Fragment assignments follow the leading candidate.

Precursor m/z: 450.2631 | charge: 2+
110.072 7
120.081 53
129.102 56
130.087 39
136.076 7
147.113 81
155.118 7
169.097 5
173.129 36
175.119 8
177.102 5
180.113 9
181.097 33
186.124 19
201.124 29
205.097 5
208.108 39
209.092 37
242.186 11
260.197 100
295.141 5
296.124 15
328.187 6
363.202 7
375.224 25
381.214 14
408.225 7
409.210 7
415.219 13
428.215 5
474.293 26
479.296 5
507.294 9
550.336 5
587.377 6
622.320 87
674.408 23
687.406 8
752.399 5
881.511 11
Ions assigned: 147.113 is y1, 260.197 is y2, 375.224 is y3, 474.293 is y4, 587.377 is y5, 674.408 is y6, 129.102 is y1-H2O, 130.087 is y1-NH3, 242.186 is y2-H2O, 208.108 is b2-H2O, 209.092 is b2-NH3, 295.141 is b3-H2O, 296.124 is b3-NH3, 408.225 is b4-H2O, 409.210 is b4-NH3, 507.294 is b5-H2O, 622.320 is b6-H2O, 173.129 is int(SL-CO), 201.124 is int(SL), 328.187 is int(LVD), 415.219 is int(SLVD)
Suggested sequence: QPSLVDIK
Confidence: 99%
Modified residues: none; Chemical formula: C40H70N10O13; Matched intensity: 75%; Bond coverage: 6 of 7; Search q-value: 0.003; Precursor neutral mass: 898.512 Da; Stretches of unproven order: Q1-P2

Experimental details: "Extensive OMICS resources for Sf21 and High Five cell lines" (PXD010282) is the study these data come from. Species listed for the study: Spodoptera frugiperda and Trichoplusia ni. Sample details: strain: Sf21; material: cells; extract: tryptic peptides, high pH reversed-phase prefractionated; method: MaxQuant Andromeda peak list, HCD FTMS. Digestion protease: trypsin. These are deconvoluted peaks, so an ion of higher charge, the precursor included, can appear at its 1+ m/z.